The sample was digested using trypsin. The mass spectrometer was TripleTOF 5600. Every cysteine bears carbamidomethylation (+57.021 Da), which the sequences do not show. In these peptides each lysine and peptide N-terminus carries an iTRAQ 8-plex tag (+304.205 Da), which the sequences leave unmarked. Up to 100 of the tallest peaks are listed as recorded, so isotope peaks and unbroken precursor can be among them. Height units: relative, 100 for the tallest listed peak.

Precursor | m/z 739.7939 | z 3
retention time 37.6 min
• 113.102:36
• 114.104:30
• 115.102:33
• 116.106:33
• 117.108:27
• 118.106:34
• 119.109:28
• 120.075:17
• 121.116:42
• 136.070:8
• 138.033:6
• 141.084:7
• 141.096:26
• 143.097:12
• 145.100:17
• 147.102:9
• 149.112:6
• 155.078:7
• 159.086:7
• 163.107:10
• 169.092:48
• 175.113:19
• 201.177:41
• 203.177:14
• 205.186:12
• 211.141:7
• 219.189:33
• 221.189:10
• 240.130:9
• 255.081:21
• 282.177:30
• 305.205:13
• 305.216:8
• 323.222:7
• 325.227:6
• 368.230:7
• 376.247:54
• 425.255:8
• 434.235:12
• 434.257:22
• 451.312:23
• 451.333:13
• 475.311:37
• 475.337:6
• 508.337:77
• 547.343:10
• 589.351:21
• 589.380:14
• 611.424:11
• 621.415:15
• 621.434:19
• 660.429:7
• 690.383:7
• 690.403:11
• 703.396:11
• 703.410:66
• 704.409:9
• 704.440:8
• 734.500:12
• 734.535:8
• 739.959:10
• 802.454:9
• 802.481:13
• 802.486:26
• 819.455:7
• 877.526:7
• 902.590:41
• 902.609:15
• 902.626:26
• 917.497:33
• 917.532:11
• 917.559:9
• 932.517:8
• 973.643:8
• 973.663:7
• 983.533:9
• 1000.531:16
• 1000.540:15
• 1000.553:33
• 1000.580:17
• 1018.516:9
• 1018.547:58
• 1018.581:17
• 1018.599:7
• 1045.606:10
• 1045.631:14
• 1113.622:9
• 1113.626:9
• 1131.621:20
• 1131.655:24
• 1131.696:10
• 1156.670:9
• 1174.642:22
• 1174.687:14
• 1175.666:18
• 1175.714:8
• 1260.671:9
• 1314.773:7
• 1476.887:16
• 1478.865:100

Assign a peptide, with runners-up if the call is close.
AVNNVN(+0.98)TIIAPALIGK (prob. 98%)

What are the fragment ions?
m/z 451.312: y1
m/z 508.337: y2
m/z 621.415: y3
m/z 734.500: y4
m/z 902.590: y6
m/z 973.643: y7
m/z 376.247: b1
m/z 475.311: b2
m/z 589.351: b3
m/z 703.410: b4
m/z 802.481: b5
m/z 917.497: b6
m/z 1018.547: b7
m/z 1131.621: b8
m/z 1000.540: b7-H2O
m/z 1113.622: b8-H2O
m/z 282.177: internal IAP
m/z 113.102: reporter
m/z 114.104: reporter
m/z 115.102: reporter
m/z 116.106: reporter
m/z 117.108: reporter
m/z 118.106: reporter
m/z 119.109: reporter
m/z 121.116: reporter
m/z 704.409: b4 iso1

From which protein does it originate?
phosphopyruvate hydratase (Ahy_B06g082926, A0A444YP26), residues 66 to 81 (not unique: other genes encoding it, 1).

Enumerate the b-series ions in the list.
b1, b2, b3, b4, b5, b6, b7 and b8.